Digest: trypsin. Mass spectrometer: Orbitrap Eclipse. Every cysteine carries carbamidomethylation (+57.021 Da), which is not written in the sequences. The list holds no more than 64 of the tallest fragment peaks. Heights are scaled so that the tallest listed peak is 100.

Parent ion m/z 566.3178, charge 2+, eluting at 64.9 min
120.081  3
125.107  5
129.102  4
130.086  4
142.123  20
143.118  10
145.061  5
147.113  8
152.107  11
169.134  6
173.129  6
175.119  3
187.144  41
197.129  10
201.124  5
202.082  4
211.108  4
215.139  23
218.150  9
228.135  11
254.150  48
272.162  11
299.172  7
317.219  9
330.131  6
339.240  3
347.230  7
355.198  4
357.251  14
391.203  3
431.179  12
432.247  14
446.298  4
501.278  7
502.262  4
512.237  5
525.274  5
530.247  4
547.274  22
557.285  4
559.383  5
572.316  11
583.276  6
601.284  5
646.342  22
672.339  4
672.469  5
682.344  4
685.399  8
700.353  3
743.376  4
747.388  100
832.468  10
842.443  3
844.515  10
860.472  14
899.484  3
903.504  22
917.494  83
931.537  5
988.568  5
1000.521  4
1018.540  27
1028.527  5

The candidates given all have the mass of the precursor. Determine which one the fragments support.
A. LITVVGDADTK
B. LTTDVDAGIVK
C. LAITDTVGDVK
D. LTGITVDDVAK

D. Matches among the b and y ions: 2 for A, 4 for B, 2 for C and 12 for D.

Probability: 99%
Interpreted peaks: {"129.102": "y1-H2O", "130.086": "y1-NH3", "147.113": "y1", "187.144": "a2", "197.129": "b2-H2O", "201.124": "y2-NH3", "215.139": "b2", "218.150": "y2", "254.150": "b3-H2O", "272.162": "b3", "317.219": "y3", "330.131": "int VDD", "431.179": "int TVDD", "432.247": "y4", "530.247": "y5-NH3", "547.274": "y5", "646.342": "y6", "747.388": "y7", "860.472": "y8", "899.484": "y9-H2O", "917.494": "y9", "1018.540": "y10"}